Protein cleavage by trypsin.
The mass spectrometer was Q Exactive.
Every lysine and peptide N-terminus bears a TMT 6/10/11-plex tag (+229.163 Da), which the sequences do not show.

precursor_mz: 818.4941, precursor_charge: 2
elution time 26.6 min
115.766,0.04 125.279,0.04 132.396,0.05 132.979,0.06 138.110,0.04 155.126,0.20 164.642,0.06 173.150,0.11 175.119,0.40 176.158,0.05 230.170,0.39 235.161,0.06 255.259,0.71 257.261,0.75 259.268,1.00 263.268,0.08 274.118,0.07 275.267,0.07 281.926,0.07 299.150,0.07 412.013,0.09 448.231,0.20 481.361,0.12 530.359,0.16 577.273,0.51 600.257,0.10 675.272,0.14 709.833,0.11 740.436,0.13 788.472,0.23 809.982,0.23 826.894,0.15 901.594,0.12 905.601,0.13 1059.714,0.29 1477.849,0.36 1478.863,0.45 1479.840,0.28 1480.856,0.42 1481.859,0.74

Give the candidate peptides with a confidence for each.
  KKDESWR (0.85)

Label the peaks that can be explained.
- y4, 577.273
- y1, 175.119
- whole tag, 230.170
- b3, 1059.714
- precursor-NH3^2, 809.982
- y3, 448.231
- y5-NH3, 675.272